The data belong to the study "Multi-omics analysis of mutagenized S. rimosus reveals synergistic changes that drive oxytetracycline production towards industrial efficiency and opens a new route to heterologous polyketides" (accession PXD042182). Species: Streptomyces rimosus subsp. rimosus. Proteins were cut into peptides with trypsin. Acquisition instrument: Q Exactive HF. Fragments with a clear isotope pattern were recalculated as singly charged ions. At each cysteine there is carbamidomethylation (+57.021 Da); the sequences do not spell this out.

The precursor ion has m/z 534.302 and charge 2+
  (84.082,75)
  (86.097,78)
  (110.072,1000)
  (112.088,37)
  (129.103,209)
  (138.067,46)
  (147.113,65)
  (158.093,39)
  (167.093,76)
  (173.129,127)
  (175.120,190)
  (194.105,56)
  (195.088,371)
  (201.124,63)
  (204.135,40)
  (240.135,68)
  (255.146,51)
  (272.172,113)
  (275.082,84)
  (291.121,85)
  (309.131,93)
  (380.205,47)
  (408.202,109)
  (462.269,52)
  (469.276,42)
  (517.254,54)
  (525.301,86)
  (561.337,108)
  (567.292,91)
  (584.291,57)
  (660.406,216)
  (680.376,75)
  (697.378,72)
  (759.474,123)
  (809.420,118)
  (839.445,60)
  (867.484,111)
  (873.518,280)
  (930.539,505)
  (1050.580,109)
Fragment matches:
- 175.12: y1 +R
- 462.27: y4 +VST
- 561.34: y5 +V
- 660.41: y6 +V
- 759.47: y7 +V
- 873.52: y8 +N
- 930.54: y9 +G
- 195.09: b2 +HG
- 309.13: b3 +N
- 408.20: b4 +V
- 158.09: y1-NH3
- 291.12: b3-H2O
- 167.09: a2
- 380.21: a4
- 525.30: precursor-H2O^2
- 110.07: Imm-H
- 112.09: Imm-R-NH3
Ranking:
1. HGNVVVVSTR (high, 99%)
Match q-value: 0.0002; Protein's organism: Streptomyces rimosus; Measured neutral mass: 1066.589 Da; Order not fixed by the main ion series: V7-T9